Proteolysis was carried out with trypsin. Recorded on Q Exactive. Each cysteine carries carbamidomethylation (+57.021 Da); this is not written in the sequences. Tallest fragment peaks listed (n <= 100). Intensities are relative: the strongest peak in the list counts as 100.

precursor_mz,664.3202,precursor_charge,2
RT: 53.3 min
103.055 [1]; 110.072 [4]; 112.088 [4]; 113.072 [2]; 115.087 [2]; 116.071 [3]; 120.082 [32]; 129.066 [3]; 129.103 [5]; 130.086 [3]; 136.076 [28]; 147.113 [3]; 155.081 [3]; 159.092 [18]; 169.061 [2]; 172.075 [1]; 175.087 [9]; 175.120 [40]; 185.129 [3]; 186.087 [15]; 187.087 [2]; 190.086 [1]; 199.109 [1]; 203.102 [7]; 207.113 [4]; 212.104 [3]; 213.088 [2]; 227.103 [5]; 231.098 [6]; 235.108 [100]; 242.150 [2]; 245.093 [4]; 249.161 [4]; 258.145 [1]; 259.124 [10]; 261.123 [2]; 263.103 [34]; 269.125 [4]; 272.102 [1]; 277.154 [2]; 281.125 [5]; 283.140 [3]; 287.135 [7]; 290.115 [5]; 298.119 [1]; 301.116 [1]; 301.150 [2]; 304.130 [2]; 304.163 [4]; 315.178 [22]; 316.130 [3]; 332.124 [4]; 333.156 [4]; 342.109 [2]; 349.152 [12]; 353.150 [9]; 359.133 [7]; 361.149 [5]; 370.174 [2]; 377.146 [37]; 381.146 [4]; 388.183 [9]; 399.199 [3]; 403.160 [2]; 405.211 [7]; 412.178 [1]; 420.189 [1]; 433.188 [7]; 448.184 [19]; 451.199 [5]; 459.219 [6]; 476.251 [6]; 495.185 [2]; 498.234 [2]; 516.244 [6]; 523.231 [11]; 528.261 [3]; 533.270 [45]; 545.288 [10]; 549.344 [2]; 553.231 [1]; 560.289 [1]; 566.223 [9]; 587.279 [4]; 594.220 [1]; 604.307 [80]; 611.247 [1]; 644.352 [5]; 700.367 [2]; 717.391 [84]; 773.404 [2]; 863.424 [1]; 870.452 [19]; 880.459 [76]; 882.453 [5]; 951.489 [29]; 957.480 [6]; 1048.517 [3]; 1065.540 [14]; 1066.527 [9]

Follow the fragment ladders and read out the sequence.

Precursor: m/z 664.3202; charge: 2+; neutral mass: 1326.626 Da.

For the y series, read from the C-terminus and start from water plus a proton (19.018):
y1 175.120: +156.102 = R
y2 304.163: +129.043 = E
y3 405.211: +101.048 = T
y4 476.251: +71.040 = A
y5 533.270: +57.019 = G
y6 604.307: +71.037 = A
y7 717.391: +113.084 = L/I
y8 880.459: +163.068 = Y
y9 951.489: +71.030 = A
y10 1065.540: +114.051 = N
Final y -> MH+: 262.09 = maybe D + F, or M + M; order not shown

b series, read from the N-terminus, starting from a proton (1.007):
b2 263.103: +262.096 = maybe D + F, or M + M; order not shown
b3 377.146: +114.043 = N
b4 448.184: +71.038 = A
b5 611.247: +163.063 = Y

Together the steps give <262.096>NAYLAGATER, with each open stretch written as its mass. I and L are not distinguished.

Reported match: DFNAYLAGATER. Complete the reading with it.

262.096 Da is DF, whose residues add up to 262.095.
The whole peptide comes to 1326.620 Da, against 1326.626 measured.

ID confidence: 99%
What each peak is:
- 112.088: Imm-R-NH3
- 120.082: Imm-F
- 129.066: int. AG
- 136.076: Imm-Y
- 175.120: y1
- 185.129: int. LA
- 186.087: int. NA
- 203.102: int. TE-CO
- 213.088: int. TE-H2O
- 231.098: int. TE
- 235.108: a2
- 242.150: int. LAG
- 245.093: b2-H2O
- 249.161: int. YL-CO
- 263.103: b2
- 277.154: int. YL
- 287.135: y2-NH3
- 301.150: int. AGAT
- 304.163: y2
- 333.156: int. FNA
- 349.152: a3
- 359.133: b3-H2O
- 377.146: b3
- 388.183: y3-NH3
- 405.211: y3
- 420.189: a4
- 448.184: b4
- 459.219: y4-NH3
- 476.251: y4
- 516.244: y5-NH3
- 533.270: y5
- 587.279: y6-NH3
- 594.220: b5-NH3
- 604.307: y6
- 611.247: b5
- 700.367: y7-NH3
- 717.391: y7
- 863.424: y8-NH3
- 880.459: y8
- 951.489: y9
- 1048.517: y10-NH3
- 1065.540: y10